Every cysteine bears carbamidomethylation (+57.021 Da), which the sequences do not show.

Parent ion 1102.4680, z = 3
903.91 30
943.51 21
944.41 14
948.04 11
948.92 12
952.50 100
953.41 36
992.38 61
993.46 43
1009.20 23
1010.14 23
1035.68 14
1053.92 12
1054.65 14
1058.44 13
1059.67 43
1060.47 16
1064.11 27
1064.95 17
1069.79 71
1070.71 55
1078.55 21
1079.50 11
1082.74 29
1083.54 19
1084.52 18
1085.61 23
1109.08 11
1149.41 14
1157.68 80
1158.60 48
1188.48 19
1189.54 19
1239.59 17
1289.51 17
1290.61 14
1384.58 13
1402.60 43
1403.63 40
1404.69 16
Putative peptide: HFTEQWYPVTLPTGSGGSGGMGSGGGGGS(+79.97)GGGSGGK (very low); HFTEQWYPVTLPTGSGGSGGMGSGGGGGSGGGS(+79.97)GGK (very low); HFTEQWYPVTLPTGSGGSGGMGS(+79.97)GGGGGSGGGSGGK (very low); HFTEQWYPVTLPTGSGGS(+79.97)GGMGSGGGGGSGGGSGGK (very low)
Too few site-determining ions to place the modification firmly.
Precursor neutral mass: 3304.382 Da
Explained peaks under the best match: y25++ 952.50, y29++ 1157.68, precursor-H3PO4+++ 1069.79, b7 992.38, b11 1402.60, y27++ 1059.67, b7 isotope 993.46, b11 isotope 1403.63, y24++ 903.91, y26++ 1009.20, b9 1188.48, b10 1289.51, b10 isotope 1290.61, y14 1058.44, b11-H2O 1384.58, y28++ 1109.08

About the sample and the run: Taxon: Mus musculus. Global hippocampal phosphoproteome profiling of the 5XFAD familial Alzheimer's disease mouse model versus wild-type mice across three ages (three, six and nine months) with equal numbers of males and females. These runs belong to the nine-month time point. The protease here was trypsin. Fragmentation: CID; instrument: LTQ Orbitrap Elite. MS2 resolution: low (0.5 m/z tolerance).